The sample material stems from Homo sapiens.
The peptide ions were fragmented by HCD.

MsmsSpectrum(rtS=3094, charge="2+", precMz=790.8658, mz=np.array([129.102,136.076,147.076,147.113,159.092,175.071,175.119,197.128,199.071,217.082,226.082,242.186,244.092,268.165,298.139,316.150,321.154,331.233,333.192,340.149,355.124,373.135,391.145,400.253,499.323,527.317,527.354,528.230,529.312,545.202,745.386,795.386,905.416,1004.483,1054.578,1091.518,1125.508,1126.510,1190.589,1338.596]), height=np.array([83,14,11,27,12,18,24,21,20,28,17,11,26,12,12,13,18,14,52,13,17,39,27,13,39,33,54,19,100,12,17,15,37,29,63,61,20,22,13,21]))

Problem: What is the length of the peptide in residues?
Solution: 14 residues long.

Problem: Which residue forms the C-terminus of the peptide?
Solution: Lysine, K.

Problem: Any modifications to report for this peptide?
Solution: Reportable modification: yes; carbamidomethylation on C8.

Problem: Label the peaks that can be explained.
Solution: y1 +K at 147.113 | y2 +W at 333.192 | y4 +PV at 529.312 | y6 +SE at 745.386 | y7 +C[Carbamidomethyl] at 905.416 | y8 +V at 1004.483 | y9 +S at 1091.518 | y10 +V at 1190.589 | b2 +SS at 175.071 | b4 +SE at 391.145 | y1-H2O at 129.102 | b3-H2O at 244.092 | b4-H2O at 373.135 | a2 at 147.076 | int. PV at 197.128 | int. SE-H2O at 199.071 | int. SE at 217.082 | int. SEV-H2O at 298.139 | int. SEV at 316.150 | imm(W) at 159.092

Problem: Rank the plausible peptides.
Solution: SSSEVSVC[Carbamidomethyl]SEPVWK (confidence 99%)